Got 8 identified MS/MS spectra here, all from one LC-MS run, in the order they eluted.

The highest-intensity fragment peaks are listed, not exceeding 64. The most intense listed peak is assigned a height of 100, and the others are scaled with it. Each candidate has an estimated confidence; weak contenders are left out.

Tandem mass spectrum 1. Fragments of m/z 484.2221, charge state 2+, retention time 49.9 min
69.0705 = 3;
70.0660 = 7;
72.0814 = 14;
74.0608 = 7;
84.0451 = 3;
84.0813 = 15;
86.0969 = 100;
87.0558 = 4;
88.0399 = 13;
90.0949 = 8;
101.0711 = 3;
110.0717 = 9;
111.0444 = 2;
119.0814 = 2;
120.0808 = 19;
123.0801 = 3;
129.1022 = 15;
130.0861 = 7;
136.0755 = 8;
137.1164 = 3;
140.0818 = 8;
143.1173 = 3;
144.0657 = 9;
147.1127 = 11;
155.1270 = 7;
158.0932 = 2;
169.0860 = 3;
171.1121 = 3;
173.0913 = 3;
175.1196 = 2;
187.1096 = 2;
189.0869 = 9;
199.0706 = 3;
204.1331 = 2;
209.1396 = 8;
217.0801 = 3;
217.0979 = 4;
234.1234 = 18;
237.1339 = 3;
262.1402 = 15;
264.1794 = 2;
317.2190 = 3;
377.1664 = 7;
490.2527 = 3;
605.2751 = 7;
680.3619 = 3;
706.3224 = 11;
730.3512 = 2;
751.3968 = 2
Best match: NFTDIDDK 99%
Mods: none | Backbone bonds with an ion: 6 of 7 | Protein: cysteine--tRNA ligase (CHLRE_01g069472v5, A0A2K3E8I8) | Protein positions: 102-109 | Residues the ladder does not order: N1-F2
Fragment assignments: 74.0608 imm(T); 84.0813 imm(K-NH3); 86.0969 imm(L/I); 87.0558 a1+; 88.0399 imm(D); 120.0808 imm(F); 129.1022 y1-H2O+; 130.0861 y1-NH3+; 147.1127 y1+; 189.0869 TD-CO internal; 199.0706 TD-H2O internal; 217.0801 TD internal; 234.1234 a2+; 262.1402 y2+; 377.1664 y3+; 490.2527 y4+; 605.2751 y5+; 706.3224 y6+

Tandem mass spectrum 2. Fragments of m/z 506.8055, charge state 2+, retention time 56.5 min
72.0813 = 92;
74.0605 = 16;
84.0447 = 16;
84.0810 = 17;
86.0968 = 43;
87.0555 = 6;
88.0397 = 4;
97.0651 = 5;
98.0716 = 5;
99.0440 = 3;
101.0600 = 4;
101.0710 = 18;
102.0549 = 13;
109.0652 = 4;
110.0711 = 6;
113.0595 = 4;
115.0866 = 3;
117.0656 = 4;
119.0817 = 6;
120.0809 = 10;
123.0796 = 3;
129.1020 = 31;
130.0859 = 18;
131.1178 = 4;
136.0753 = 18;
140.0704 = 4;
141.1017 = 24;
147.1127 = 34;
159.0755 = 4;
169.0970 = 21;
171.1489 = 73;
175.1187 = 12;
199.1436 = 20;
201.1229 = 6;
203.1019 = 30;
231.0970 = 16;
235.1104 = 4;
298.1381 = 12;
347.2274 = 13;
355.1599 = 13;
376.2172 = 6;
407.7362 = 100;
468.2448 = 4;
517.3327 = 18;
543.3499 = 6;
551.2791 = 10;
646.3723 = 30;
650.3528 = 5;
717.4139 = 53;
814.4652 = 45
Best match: VVPAEGITVK 99%
Mods: none | Backbone bonds with an ion: 6 of 9 | Protein: DUF6817 domain-containing protein (CHLRE_16g671500v5, A0A2K3CUH0) | Protein positions: 186-195 | Residues the ladder does not order: G6-I7, T8-V9
Fragment assignments: 72.0813 imm(V); 74.0605 imm(T); 84.0447 imm(E-H2O); 84.0810 imm(K-NH3); 86.0968 imm(L/I); 102.0549 imm(E); 129.1020 y1-H2O+; 130.0859 y1-NH3+; 141.1017 PA-CO internal; 147.1127 y1+; 169.0970 PA internal; 171.1489 a2+; 199.1436 b2+; 201.1229 TV internal; 298.1381 PAE internal; 347.2274 y3+; 355.1599 PAEG internal; 407.7362 y8++; 468.2448 PAEGI internal; 517.3327 y5+; 646.3723 y6+; 717.4139 y7+; 814.4652 y8+

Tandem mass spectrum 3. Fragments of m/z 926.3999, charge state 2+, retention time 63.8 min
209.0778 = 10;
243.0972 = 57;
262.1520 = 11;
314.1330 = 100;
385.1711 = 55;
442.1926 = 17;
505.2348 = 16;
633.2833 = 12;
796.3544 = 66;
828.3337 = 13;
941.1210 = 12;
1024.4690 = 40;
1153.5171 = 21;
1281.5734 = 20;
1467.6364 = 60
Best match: (+42.01)-AEAAGEQEVEYQNESR 99%
Mods: acetylation on the N-terminus | Backbone bonds with an ion: 11 of 15 | Protein: Uncharacterized protein (CHLRE_17g706600v5, A0A2K3CPA4) | Protein positions: 2-17 | Residues the ladder does not order: A1-E2, V9-E10, N13-E14, S15-R16
Fragment assignments: 243.0972 b2+; 262.1520 y2+; 314.1330 b3+; 385.1711 b4+; 442.1926 b5+; 505.2348 y4+; 633.2833 y5+; 796.3544 y6+; 828.3337 b8+; 1024.4690 y8+; 1153.5171 y9+; 1281.5734 y10+; 1467.6364 y12+

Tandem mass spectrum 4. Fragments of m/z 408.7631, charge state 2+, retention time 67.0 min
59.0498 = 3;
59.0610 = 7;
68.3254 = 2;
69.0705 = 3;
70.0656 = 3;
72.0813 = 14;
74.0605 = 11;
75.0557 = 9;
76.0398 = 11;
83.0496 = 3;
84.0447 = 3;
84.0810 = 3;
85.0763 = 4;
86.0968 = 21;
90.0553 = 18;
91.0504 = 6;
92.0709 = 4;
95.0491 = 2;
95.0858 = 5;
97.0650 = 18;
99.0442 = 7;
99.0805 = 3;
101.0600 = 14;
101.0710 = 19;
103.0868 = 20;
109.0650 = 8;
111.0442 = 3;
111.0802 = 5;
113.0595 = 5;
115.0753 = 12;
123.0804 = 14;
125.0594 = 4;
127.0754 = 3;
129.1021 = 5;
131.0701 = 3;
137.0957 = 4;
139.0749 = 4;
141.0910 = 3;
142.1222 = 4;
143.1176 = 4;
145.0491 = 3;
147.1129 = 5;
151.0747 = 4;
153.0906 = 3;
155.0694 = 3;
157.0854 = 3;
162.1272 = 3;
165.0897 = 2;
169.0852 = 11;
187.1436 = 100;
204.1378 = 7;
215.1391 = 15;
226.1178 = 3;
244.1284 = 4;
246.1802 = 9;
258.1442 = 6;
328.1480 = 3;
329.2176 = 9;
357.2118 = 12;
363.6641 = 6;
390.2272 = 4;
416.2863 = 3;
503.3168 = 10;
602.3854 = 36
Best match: TIVSGLVK 98%
Mods: none | Backbone bonds with an ion: 5 of 7 | Residues the ladder does not order: T1-I2, G5-L6
Fragment assignments: 72.0813 imm(V); 74.0605 a1+; 84.0810 imm(K-NH3); 86.0968 imm(L/I); 129.1021 y1-H2O+; 147.1129 y1+; 187.1436 a2+; 215.1391 b2+; 226.1178 VSG-H2O internal; 244.1284 VSG internal; 246.1802 y2+; 258.1442 SGL internal; 357.2118 IVSG internal; 416.2863 y4+; 503.3168 y5+; 602.3854 y6+

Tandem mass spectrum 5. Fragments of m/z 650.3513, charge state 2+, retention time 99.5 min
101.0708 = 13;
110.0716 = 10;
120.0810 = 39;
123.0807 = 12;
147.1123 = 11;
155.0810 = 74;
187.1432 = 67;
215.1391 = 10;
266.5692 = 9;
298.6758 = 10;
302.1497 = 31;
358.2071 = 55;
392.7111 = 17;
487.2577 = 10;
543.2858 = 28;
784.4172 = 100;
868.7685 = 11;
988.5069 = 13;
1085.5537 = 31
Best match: TLPGFPELSPGGK 90%
Mods: none | Backbone bonds with an ion: 5 of 12 | Protein: Cytochrome P450 (CHLRE_01g007950v5, A0A2K3E587) | Protein positions: 62-74 | Residues the ladder does not order: T1-L2, G4-F5, P6-S9, P10-G12
Fragment assignments: 120.0810 imm(F); 147.1123 y1+; 155.0810 PG internal; 187.1432 a2+; 215.1391 b2+; 302.1497 PGF internal; 358.2071 y4+; 392.7111 y8++; 543.2858 y11++; 784.4172 y8+; 988.5069 y10+; 1085.5537 y11+

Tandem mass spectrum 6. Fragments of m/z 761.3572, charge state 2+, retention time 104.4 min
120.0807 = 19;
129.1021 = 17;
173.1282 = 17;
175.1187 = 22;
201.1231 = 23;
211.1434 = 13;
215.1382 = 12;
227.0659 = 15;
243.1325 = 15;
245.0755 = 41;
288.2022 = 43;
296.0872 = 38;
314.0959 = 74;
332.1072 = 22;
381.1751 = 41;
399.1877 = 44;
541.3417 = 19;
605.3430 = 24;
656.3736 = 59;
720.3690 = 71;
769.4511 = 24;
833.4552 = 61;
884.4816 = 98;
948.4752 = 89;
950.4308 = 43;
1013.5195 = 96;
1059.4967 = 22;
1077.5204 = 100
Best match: EDSLEDIDM(+15.99)AVLR 99%
Mods: oxidation on M9 | Backbone bonds with an ion: 9 of 12 | Protein: Short-chain dehydrogenase/reductase (CHLRE_16g675450v5, A0A2K3CVF2) | Protein positions: 81-93 | Residues the ladder does not order: E1-D2, M9-V11
Fragment assignments: 173.1282 SL-CO internal; 175.1187 y1+; 201.1231 SL internal; 215.1382 LE-CO internal; 227.0659 b2-H2O+; 243.1325 LE internal; 245.0755 b2+; 288.2022 y2+; 314.0959 b3-H2O+; 332.1072 b3+; 541.3417 y5-CH4SO+; 605.3430 y5+; 656.3736 y6-CH4SO+; 720.3690 y6+; 769.4511 y7-CH4SO+; 833.4552 y7+; 884.4816 y8-CH4SO+; 948.4752 y8+; 1013.5195 y9-CH4SO+; 1077.5204 y9+

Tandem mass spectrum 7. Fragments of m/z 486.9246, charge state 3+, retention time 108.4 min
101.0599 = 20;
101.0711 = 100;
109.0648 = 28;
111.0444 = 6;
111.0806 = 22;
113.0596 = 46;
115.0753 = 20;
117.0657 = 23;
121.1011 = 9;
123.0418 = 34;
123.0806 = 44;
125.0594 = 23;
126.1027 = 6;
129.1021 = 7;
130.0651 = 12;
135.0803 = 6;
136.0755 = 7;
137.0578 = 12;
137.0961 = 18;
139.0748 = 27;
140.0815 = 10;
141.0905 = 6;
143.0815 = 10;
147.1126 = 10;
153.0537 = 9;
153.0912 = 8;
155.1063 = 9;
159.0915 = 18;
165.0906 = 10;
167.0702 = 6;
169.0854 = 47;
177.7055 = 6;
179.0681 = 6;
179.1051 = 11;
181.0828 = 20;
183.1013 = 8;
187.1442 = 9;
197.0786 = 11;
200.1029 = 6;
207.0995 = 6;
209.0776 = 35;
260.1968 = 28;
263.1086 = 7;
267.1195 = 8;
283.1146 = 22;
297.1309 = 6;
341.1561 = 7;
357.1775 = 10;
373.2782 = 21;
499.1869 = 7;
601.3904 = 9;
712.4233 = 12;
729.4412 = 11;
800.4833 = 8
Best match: ESNWAAAQDILLK 90%
Mods: none | Backbone bonds with an ion: 6 of 12 | Protein: Fructose-bisphosphate aldolase (CHLRE_01g006950v5, A8JCY4) | Protein positions: 343-355 | Residues the ladder does not order: E1-A6, D9-I10
Fragment assignments: 101.0711 imm(Q); 129.1021 y1-H2O+; 147.1126 y1+; 159.0915 imm(W); 187.1442 y3++; 260.1968 y2+; 373.2782 y3+; 499.1869 b4-H2O+; 601.3904 y5+; 712.4233 y6-NH3+; 729.4412 y6+; 800.4833 y7+

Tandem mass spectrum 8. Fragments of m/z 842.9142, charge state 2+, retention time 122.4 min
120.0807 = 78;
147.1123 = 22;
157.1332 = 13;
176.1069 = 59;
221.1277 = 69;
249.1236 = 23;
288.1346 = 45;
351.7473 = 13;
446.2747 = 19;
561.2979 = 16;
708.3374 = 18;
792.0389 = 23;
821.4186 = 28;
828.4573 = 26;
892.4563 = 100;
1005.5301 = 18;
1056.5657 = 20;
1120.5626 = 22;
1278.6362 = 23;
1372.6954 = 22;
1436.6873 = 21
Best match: FTGTGTDIALM(+15.99)DWLK 99%
Mods: oxidation on M11 | Backbone bonds with an ion: 10 of 14 | Protein: Guanine deaminase (CHLRE_03g145267v5, A0A2K3DVB1) | Protein positions: 82-96 | Residues the ladder does not order: F1-T2, G3-T4, G5-T6, W13-L14
Fragment assignments: 120.0807 imm(F); 147.1123 y1+; 221.1277 a2+; 249.1236 b2+; 288.1346 b3-H2O+; 446.2747 y3+; 561.2979 y4+; 708.3374 y5+; 821.4186 y6+; 828.4573 y7-CH4SO+; 892.4563 y7+; 1005.5301 y8+; 1056.5657 y9-CH4SO+; 1120.5626 y9+; 1278.6362 y11+; 1436.6873 y13+

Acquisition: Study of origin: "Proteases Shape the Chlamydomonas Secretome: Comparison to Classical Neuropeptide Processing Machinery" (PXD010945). The sample derives from Chlamydomonas reinhardtii. Sample conditions: material: soluble secretome of mating gametes; extract: SDS-PAGE gel slice, tryptic digest. Enzyme: trypsin. Instrument used: Orbitrap Fusion.